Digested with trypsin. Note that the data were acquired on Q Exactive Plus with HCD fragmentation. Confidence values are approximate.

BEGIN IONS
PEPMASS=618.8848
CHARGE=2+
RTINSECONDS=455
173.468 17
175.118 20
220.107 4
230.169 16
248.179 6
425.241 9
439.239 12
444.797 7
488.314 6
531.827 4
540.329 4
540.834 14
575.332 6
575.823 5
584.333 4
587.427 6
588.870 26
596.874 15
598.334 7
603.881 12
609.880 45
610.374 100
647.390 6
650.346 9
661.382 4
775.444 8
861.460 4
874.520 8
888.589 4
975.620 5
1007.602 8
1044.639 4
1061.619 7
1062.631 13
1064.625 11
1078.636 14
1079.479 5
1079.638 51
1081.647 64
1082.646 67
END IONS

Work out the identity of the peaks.
175.118 is y1 +R | 650.346 is y6 | 587.427 is b1 +[+229.1629]-K[+229.1629] | 888.589 is b4 +STI | 444.797 is b4++ | 975.620 is b5 +S | 488.314 is b5++ | 531.827 is b6++ +S | 1044.639 is b6-H2O | 609.880 is precursor-H2O++ | 610.374 is precursor-NH3++ | 230.169 is intact tag

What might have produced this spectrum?
[+229.1629]-K[+229.1629]STISSR (95%)

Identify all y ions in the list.
y1 and y6.

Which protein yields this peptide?
Histone H2B (CTHT_0048210, G0SAY2, Chaetomium thermophilum), residues 100 to 106.